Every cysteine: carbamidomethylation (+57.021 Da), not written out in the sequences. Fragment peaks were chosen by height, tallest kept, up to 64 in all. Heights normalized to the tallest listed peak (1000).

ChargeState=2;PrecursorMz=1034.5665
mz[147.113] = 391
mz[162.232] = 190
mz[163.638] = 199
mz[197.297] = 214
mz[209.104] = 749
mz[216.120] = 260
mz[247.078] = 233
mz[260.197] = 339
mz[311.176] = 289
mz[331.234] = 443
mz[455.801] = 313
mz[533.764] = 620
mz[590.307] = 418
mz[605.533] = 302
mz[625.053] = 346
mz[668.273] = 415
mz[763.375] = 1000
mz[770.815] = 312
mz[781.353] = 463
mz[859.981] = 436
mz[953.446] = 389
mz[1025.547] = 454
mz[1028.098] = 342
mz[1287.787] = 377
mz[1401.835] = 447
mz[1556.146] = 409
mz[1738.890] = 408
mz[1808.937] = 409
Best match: HADASGELTALLTNMLVAIK
How sure: 99%
Mods: none
Chemical formula: C90H154N24O29S
Cleavages seen: 10 of 19
Measured neutral mass: 2067.118 Da
Order not fixed by the main ion series: H1-A2, D3-E7, T9-A10, T13-M15, L16-V17
Marked peaks: 763.375 (b15^2), 209.104 (b2), 533.764 (b11^2), 781.353 (b8), 1025.547 (p-H2O^2), 331.234 (y3), 590.307 (b12^2), 668.273 (b7), 1808.937 (b18), 147.113 (y1), 953.446 (b10), 1287.787 (y12), 260.197 (y2)

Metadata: Proteolytic enzyme: trypsin. Fragmentation | HCD.